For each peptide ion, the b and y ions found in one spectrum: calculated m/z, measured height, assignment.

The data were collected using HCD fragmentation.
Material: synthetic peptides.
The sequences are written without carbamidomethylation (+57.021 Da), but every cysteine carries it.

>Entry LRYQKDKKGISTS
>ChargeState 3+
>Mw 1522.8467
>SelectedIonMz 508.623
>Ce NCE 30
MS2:
{106.050, 545} = y1
{207.098, 500} = y2
{270.192, 68} = b2
{294.130, 45} = y3
{345.208, 45} = b5^2+
{360.716, 114} = y7^2+
{402.722, 341} = b6^2+
{418.230, 136} = y8^2+
{433.256, 68} = b3
{466.769, 159} = b7^2+
{482.277, 68} = y9^2+
{530.817, 136} = b8^2+
{559.327, 136} = b9^2+
{561.314, 227} = b4
{592.330, 91} = y6
{615.870, 932} = b10^2+
{659.385, 1000} = b11^2+
{689.409, 159} = b5
{709.909, 909} = b12^2+
{720.425, 136} = y7
{804.436, 205} = b6
{835.452, 114} = y8
{932.531, 45} = b7
END

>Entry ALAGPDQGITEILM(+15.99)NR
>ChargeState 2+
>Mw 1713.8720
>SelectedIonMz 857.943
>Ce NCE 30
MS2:
{175.119, 188} = y1
{185.128, 344} = b2
{256.166, 62} = b3
{289.162, 94} = y2
{436.197, 219} = y3
{549.281, 375} = y4
{662.365, 250} = y5
{701.853, 531} = y12^2+
{730.364, 500} = y13^2+
{765.883, 375} = y14^2+
{791.408, 406} = y6
{822.425, 62} = y15^2+
{892.456, 1000} = y7
{1005.540, 312} = y8
{1062.561, 875} = y9
{1190.620, 281} = y10
{1305.647, 62} = y11
{1402.699, 219} = y12
{1459.721, 188} = y13
END

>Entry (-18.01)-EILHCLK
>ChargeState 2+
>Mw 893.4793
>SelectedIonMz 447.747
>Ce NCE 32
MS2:
{147.113, 460} = y1
{225.123, 70} = b2
{260.197, 150} = y2
{279.147, 940} = y4^2+
{335.689, 560} = y5^2+
{338.207, 30} = b3
{392.231, 40} = y6^2+
{420.228, 930} = y3
{475.266, 370} = b4
{557.286, 1000} = y4
{635.297, 410} = b5
{670.370, 250} = y5
{748.381, 90} = b6
END

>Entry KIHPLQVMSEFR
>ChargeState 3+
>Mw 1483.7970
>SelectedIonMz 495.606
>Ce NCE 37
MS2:
{175.119, 360} = y1
{238.653, 20} = b4^2+
{242.186, 30} = b2
{295.195, 80} = b5^2+
{322.187, 840} = y2
{359.224, 160} = b6^2+
{379.245, 430} = b3
{451.230, 120} = y3
{476.298, 20} = b4
{538.262, 990} = y4
{589.382, 240} = b5
{669.302, 1000} = y5
{717.441, 170} = b6
{768.371, 550} = y6
{816.509, 90} = b7
{896.429, 280} = y7
{1009.514, 60} = y8
{1106.566, 60} = y9
END

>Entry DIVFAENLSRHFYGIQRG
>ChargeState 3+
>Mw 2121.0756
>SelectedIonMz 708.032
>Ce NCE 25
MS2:
{229.118, 428} = b2
{328.187, 286} = b3
{693.368, 143} = y6
{715.365, 143} = b12^2+
{788.903, 286} = y13^2+
{824.421, 571} = y14^2+
{897.955, 1000} = y15^2+
{947.490, 571} = y16^2+
END

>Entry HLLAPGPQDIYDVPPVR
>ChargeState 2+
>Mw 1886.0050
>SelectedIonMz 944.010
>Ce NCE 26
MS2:
{251.150, 410} = b2
{364.234, 260} = b3
{435.271, 800} = b4
{468.293, 180} = y4
{567.361, 250} = y5
{589.346, 60} = b6
{649.841, 40} = y11^2+
{726.878, 190} = y13^2+
{762.396, 140} = y14^2+
{958.536, 80} = y8
{1298.674, 40} = y11
{1320.658, 150} = b12
{1355.695, 60} = y12
{1419.727, 110} = b13
{1452.748, 1000} = y13
{1523.785, 210} = y14
{1636.869, 270} = y15
END